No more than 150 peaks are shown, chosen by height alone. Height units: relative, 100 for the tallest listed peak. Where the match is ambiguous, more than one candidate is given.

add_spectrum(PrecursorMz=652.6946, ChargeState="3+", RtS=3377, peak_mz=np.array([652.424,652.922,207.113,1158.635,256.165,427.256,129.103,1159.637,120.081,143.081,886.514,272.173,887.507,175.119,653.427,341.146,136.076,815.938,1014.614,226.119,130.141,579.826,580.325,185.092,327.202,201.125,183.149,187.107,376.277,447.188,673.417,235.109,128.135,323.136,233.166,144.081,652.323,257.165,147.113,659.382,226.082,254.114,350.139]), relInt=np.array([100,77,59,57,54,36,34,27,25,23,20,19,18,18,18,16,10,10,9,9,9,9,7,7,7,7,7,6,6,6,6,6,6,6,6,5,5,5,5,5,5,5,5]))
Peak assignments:
175.12,y(1)+ +R
272.17,y(2)+ +P
659.38,y(5)+ +IHH
1158.64,y(10)+
579.83,y(10)++
143.08,b(1)+ +(carb)-V
256.17,b(2)+ +I
327.20,b(3)+ +A
580.33,y(10)++ iso1
1159.64,y(10)+ iso1
Putative peptide: (carb)-VIAPSSSLPTSLTIHHPR
Match confidence: possible
Alternative assignments: none close

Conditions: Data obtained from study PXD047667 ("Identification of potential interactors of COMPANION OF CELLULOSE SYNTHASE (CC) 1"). Species sampled: Arabidopsis thaliana. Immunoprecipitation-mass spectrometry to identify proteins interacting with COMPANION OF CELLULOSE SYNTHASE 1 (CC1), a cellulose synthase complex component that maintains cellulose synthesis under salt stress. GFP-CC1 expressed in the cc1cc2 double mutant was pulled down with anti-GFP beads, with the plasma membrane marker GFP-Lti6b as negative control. Conditions of this sample: material: seedlings; time: 10 days growth; medium: liquid half-strength Murashige and Skoog with 1% sucrose; extract: microsomal fraction, anti-GFP immunoprecipitation. The proteins underwent trypsin digestion. Recorded with HCD fragmentation (instrument: Q Exactive HF).